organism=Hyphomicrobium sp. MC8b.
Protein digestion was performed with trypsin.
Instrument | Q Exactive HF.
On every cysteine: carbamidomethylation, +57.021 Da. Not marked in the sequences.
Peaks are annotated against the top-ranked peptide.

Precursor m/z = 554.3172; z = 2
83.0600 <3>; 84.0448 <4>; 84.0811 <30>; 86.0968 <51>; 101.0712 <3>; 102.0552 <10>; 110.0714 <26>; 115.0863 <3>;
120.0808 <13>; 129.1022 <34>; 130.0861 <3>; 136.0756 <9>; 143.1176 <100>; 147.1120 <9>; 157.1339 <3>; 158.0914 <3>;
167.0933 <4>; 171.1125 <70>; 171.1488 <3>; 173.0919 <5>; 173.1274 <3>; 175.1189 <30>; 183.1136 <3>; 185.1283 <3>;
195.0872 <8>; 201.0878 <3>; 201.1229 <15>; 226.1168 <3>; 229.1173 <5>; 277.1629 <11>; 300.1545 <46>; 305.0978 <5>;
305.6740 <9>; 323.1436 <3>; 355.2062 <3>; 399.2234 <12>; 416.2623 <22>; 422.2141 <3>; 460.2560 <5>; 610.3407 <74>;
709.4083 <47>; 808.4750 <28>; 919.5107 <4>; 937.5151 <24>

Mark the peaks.
143.1176 a2; 610.3407 y6; 171.1125 b2; 86.0968 L/I immonium; 709.4083 y7; 300.1545 b3; 175.1189 y1; 808.4750 y8; 110.0714 H immonium; 937.5151 y9; 416.2623 y4; 201.1229 internal EV-CO; 399.2234 b4; 277.1629 y5++; 102.0552 E immonium; 305.6740 y6++; 195.0872 internal GH; 229.1173 internal EV; 460.2560 y9-H2O++; 919.5107 y9-H2O; 84.0448 E-H2O immonium; 167.0933 internal GH-CO; 158.0914 y1-NH3; 323.1436 internal GHGA; 355.2062 y7++; 185.1283 internal AL; 157.1339 internal AL-CO

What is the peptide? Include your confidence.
{"GIEVVGHGALR": "confident"}

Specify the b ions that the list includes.
b2, b3 and b4.

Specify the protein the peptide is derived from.
Glycolate oxidase FAD binding subunit (SAMN04488557_2589, A0A1I7NLE5, Hyphomicrobium facile), residues 11 to 21.

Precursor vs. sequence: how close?
The calculated value is m/z 554.3171, and the resulting error is +0.2 ppm.

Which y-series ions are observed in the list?
y1, y4, y5, y6, y7, y8 and y9.